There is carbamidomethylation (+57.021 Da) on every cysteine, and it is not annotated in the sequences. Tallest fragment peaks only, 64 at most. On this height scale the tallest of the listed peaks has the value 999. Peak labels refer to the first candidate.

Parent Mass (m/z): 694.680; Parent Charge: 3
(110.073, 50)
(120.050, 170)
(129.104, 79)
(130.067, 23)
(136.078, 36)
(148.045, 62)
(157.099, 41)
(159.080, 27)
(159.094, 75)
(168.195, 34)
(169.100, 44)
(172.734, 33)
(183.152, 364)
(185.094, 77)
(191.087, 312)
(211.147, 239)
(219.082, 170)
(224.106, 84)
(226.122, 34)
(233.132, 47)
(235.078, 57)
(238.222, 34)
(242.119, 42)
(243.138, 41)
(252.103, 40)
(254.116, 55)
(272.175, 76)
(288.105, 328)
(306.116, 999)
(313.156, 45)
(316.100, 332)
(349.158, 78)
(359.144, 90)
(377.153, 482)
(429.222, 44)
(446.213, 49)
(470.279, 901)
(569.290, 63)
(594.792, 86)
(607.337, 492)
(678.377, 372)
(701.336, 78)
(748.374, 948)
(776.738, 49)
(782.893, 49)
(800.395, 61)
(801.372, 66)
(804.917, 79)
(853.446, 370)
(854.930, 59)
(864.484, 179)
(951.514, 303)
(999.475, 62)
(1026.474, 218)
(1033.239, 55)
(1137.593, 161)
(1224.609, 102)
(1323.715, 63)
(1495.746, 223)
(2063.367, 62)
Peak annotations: 110.073 (imm(H)); 157.099 (internal PS-CO); 159.080 (b_2); 159.094 (imm(W)); 169.100 (internal AP); 183.152 (internal PL-CO); 185.094 (internal PS); 191.087 (internal M(+15.99)A-CO); 211.147 (internal PL); 219.082 (internal M(+15.99)A); 235.078 (internal SM(+15.99)); 242.119 (b_3-CH4SO); 272.175 (y_2); 288.105 (b_3-H2O); 306.116 (b_3); 313.156 (b_4-CH4SO); 349.158 (a_4); 359.144 (b_4-H2O); 377.153 (b_4); 429.222 (internal M(+15.99)APL); 470.279 (y_4); 607.337 (y_5); 678.377 (y_6); 748.374 (y_14++); 804.917 (y_15++); 853.446 (y_16++); 864.484 (y_8); 951.514 (y_9); 1137.593 (y_10); 1495.746 (y_14)
Possible peptides: {"ASM(+15.99)APLPSSSWSSVAHPTPR": "99%"}
Mods: oxidation on M3; Calculated mass: 2081.0000 Da; Bonds covered: 12 of 19; Protein match: Proto-oncogene c-Rel (REL, Q04864); Location: 402-421; Species: Homo sapiens; Precursor neutral mass: 2081.018 Da; Residues the ladder does not order: A1-S2, P7-S10, S13-V14, P17-T18, P19-R20

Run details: The material is from Homo sapiens. Fragmented using HCD.